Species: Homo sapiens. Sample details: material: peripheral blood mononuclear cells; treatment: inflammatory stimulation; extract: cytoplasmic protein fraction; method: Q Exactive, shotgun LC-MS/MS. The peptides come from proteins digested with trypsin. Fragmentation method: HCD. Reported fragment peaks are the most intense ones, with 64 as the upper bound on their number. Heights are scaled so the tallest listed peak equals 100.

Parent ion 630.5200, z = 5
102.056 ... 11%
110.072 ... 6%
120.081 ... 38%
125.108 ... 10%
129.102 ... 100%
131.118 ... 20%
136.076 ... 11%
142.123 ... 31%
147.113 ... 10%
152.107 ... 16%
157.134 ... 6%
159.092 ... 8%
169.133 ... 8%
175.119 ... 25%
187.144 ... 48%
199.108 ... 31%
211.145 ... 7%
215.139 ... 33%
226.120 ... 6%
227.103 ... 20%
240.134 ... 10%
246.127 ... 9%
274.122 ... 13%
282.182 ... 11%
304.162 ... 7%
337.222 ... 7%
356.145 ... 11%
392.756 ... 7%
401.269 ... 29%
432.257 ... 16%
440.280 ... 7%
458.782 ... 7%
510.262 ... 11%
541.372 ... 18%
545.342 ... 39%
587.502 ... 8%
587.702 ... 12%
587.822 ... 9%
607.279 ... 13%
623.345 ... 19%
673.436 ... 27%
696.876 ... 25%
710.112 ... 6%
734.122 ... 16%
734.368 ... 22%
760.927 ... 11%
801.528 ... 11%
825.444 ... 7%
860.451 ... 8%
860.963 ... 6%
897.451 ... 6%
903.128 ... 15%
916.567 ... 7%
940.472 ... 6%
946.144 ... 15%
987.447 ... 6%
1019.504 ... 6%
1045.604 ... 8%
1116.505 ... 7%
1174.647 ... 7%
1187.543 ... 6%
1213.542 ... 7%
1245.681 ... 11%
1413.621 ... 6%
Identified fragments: 175.119: y1+ +R, 304.162: y2+ +E, 432.257: y3+ +K, 545.342: y4+ +L, 673.436: y5+ +K, 337.222: y5++, 801.528: y6+ +K, 401.269: y6++, 916.567: y7+ +D, 458.782: y7++, 1045.604: y8+ +E, 1174.647: y9+ +E, 587.822: y9++, 1245.681: y10+ +A, 623.345: y10++, 696.876: y11++ +F, 760.927: y12++ +K, 825.444: y13++ +E, 860.963: y14++ +A, 860.451: y21+++, 215.139: b2+ +LT, 392.756: y6-NH3++, 187.144: a2+, 199.108: int(TP), 227.103: int(PE), 356.145: int(PEE), 102.056: immonium E, 120.081: immonium F
ID: LTPEEIERMVN(deam)DAEKFAEEDKKLKER
How sure: good
Other candidates: LTPEEIERMVNDAEKFAEEDKKLKER as its M+1 isotope (speculative)
Modified residues: deamidation on N11
Intensity explained: 51%
Bonds covered: 16 of 25
Organism: Homo sapiens
Precursor neutral mass: 3147.564 Da